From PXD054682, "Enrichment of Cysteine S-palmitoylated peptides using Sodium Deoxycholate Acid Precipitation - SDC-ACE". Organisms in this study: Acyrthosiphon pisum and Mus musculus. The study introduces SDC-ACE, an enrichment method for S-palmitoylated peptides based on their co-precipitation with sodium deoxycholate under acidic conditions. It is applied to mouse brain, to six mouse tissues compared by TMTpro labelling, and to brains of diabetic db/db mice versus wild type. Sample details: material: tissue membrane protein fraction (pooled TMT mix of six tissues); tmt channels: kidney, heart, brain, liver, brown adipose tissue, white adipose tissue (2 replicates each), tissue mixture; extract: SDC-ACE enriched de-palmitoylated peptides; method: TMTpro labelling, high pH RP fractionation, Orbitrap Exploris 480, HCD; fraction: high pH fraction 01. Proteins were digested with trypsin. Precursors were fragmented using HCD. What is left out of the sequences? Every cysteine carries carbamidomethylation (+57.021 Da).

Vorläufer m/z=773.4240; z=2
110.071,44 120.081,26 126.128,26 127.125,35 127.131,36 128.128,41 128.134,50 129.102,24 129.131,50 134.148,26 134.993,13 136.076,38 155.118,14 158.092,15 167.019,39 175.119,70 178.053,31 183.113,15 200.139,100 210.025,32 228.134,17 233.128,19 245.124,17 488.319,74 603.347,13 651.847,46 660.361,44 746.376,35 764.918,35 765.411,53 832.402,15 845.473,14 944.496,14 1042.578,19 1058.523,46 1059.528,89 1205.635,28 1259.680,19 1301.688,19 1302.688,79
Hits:
1. NLPYGRLEDILSR	good
PTMs: none; Bonds covered: 5 of 12; Source protein: E3 ubiquitin-protein ligase HECTD1 (Hectd1, Q69ZR2); Location: 1113-1125; Protein's organism: Mus musculus; Observed mass: 1544.833 Da
Fragment matches: 136.076 (immonium Y), 158.092 (y1-NH3), 175.119 (y1), 200.139 (a2), 228.134 (b2), 245.124 (y2-NH3), 488.319 (y4), 603.347 (y5), 845.473 (y7), 1058.523 (b9), 1301.688 (y11-NH3)